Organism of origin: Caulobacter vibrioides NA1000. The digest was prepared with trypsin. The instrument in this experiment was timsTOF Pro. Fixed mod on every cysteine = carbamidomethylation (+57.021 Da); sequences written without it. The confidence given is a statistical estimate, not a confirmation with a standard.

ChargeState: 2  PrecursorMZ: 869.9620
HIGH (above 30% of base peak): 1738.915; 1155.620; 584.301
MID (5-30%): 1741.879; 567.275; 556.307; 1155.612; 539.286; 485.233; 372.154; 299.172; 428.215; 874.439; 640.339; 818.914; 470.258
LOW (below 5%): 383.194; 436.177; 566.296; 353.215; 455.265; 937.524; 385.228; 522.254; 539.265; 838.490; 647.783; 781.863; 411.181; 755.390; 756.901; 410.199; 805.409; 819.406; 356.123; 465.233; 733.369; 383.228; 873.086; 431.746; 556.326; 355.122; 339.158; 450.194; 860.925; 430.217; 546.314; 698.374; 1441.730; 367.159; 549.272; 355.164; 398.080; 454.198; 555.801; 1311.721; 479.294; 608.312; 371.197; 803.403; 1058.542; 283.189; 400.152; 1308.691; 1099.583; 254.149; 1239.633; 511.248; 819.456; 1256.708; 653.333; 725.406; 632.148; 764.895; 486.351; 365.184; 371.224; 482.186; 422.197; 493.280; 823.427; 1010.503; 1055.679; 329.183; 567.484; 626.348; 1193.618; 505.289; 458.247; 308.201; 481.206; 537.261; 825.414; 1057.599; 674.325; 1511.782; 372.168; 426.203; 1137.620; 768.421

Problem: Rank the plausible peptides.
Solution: LNAEGVPALAYHAGLDK [very strong]

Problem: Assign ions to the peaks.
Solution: internal GVP at 254.149; b3 at 299.172; internal PALA at 353.215; internal AYH at 372.168; internal EGVP at 383.194; b4-H2O at 410.199; b4-NH3 at 411.181; b4 at 428.215; b5 at 485.233; a6 at 556.307; b6-H2O at 566.296; b6-NH3 at 567.275; b6 at 584.301; y6 at 640.339; y7 at 803.403; y8 at 874.439; b11 at 1099.583; y11 at 1155.612; y15 at 1511.782; precursor at 1738.915

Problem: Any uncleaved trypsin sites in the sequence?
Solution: No missed cleavages.

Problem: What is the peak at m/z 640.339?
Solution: Identity of m/z 640.339: y6 - the last 6 residues (HAGLDK), charge 1+.

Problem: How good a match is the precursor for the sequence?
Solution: m/z (calc) = 869.9598; error = +2.6 ppm.

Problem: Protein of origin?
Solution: DNA helicase RecQ (CCNA_03578, A0A0H3CDG4), residues 257 to 273.